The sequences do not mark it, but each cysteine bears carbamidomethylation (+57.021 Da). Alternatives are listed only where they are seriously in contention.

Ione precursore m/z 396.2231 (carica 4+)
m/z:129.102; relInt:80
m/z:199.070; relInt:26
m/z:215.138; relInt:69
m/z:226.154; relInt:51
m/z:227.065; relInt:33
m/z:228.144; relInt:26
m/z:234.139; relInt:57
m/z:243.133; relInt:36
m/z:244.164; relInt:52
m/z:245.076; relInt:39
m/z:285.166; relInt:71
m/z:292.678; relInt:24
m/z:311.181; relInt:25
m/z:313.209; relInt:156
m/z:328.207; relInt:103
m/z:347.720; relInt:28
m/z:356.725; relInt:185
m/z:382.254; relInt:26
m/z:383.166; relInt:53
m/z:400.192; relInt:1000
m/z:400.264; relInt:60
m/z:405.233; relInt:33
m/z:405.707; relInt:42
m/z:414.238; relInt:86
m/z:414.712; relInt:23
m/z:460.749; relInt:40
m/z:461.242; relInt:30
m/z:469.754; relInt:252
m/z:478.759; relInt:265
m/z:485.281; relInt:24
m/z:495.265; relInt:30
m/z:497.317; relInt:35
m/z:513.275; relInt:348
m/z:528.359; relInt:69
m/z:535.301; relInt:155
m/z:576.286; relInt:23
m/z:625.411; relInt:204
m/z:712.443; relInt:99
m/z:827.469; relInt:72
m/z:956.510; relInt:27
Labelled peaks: [(244.164, "y2"), (400.264, "y3"), (528.359, "y4"), (625.411, "y5"), (313.209, "y5++"), (712.443, "y6"), (356.725, "y6++"), (827.469, "y7"), (414.238, "y7++"), (956.510, "y8"), (478.759, "y8++"), (535.301, "y9++"), (228.144, "b2"), (285.166, "b3"), (400.192, "b4"), (513.275, "b5"), (129.102, "y1-H2O"), (226.154, "y2-H2O"), (382.254, "y3-H2O"), (347.720, "y6-H2O++"), (405.233, "y7-H2O++"), (469.754, "y8-H2O++"), (383.166, "b4-NH3"), (495.265, "b5-H2O"), (485.281, "a5"), (215.138, "int. LE-CO"), (227.065, "int. ED-H2O"), (243.133, "int. LE"), (245.076, "int. ED")]
Candidate peptides:
1. RAGDLLEDSPKRPK (0.99)
Modifications: none
Calculated monoisotopic mass: 1580.8635 Da
Mass error: -0.1 ppm
Intensity explained: 89%
Bond coverage: 11 of 13
Protein: Hepatoma-derived growth factor (HDGF, P51858)
Organism: Homo sapiens

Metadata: The sample was taken from Homo sapiens. Recorded for this sample: clinical group: histologically normal; time: fetal; material: heart; extract: basic reversed-phase peptide fractionation; method: basic reversed-phase fractionation, LTQ Orbitrap Elite; fraction: 07. The sample was digested using trypsin. Spectra were acquired by HCD fragmentation.